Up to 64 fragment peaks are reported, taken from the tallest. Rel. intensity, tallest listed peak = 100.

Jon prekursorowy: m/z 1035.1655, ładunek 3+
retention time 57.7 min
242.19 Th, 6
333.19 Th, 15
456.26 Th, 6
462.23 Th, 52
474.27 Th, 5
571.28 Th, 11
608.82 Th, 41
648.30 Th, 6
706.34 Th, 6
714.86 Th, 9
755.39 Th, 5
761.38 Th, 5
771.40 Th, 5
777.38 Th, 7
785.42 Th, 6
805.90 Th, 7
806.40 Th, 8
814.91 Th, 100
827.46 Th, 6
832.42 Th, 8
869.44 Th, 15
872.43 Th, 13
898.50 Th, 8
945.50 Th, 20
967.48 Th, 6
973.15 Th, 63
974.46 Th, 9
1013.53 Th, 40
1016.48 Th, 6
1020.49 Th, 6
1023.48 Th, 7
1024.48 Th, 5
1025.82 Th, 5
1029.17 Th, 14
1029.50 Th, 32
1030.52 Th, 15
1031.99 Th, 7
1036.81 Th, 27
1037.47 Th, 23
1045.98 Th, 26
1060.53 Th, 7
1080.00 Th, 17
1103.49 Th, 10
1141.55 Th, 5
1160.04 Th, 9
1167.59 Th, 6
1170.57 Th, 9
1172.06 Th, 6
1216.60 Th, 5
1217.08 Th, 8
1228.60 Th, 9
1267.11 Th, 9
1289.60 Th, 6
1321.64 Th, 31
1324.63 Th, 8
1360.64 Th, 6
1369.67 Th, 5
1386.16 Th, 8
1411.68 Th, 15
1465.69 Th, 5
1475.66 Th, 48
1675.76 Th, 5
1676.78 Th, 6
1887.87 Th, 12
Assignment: GELRDTILDW[Dioxidation]EDSLPDRDLALADEASR (90%)
Modified residues: dioxidation on W10
Matched intensity: 72%
Cleavages seen: 17 of 26
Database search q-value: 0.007
Peak identities:
242.19 Th, 6 unassigned
333.19 Th, 15 y(3)
456.26 Th, 6 b(4)
462.23 Th, 52 y(4)
474.27 Th, 5 unassigned
571.28 Th, 11 b(5)
608.82 Th, 41 y(11)++
648.30 Th, 6 y(6)
706.34 Th, 6 y(13)-NH3++
714.86 Th, 9 y(13)++
755.39 Th, 5 unassigned
761.38 Th, 5 y(7)
771.40 Th, 5 y(14)++
777.38 Th, 7 unassigned
785.42 Th, 6 b(7)
805.90 Th, 7 y(15)-H2O++
806.40 Th, 8 y(15)-NH3++
814.91 Th, 100 y(15)++
827.46 Th, 6 unassigned
832.42 Th, 8 y(8)
869.44 Th, 15 unassigned
872.43 Th, 13 y(16)++
898.50 Th, 8 b(8)
945.50 Th, 20 y(9)
967.48 Th, 6 unassigned
973.15 Th, 63 unassigned
974.46 Th, 9 unassigned
1013.53 Th, 40 b(9)
1016.48 Th, 6 unassigned
1020.49 Th, 6 unassigned
1023.48 Th, 7 unassigned
1024.48 Th, 5 unassigned
1025.82 Th, 5 unassigned
1029.17 Th, 14 precursor-H2O+++
1029.50 Th, 32 precursor-NH3+++
1030.52 Th, 15 unassigned
1031.99 Th, 7 unassigned
1036.81 Th, 27 unassigned
1037.47 Th, 23 y(18)-NH3++
1045.98 Th, 26 y(18)++
1060.53 Th, 7 y(10)
1080.00 Th, 17 b(18)++
1103.49 Th, 10 y(19)++
1141.55 Th, 5 unassigned
1160.04 Th, 9 y(20)++
1167.59 Th, 6 unassigned
1170.57 Th, 9 unassigned
1172.06 Th, 6 b(20)++
1216.60 Th, 5 unassigned
1217.08 Th, 8 unassigned
1228.60 Th, 9 b(21)++
1267.11 Th, 9 y(22)++
1289.60 Th, 6 unassigned
1321.64 Th, 31 b(23)++
1324.63 Th, 8 y(23)++
1360.64 Th, 6 b(11)
1369.67 Th, 5 unassigned
1386.16 Th, 8 b(24)++
1411.68 Th, 15 y(13)-NH3
1465.69 Th, 5 unassigned
1475.66 Th, 48 b(12)
1675.76 Th, 5 unassigned
1676.78 Th, 6 unassigned
1887.87 Th, 12 b(16)

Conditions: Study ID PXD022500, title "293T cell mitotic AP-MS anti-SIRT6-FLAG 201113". The sample derives from Homo sapiens. Sample details: strain: HEK293T; material: cells; treatment: paclitaxel (mitotic arrest); time: mitosis; medium: DMEM with 10% fetal bovine serum; extract: anti-FLAG immunoprecipitation, in-gel digest. enzyme=trypsin. The peptide ions were fragmented by HCD; the mass spectrometer was Q Exactive HF.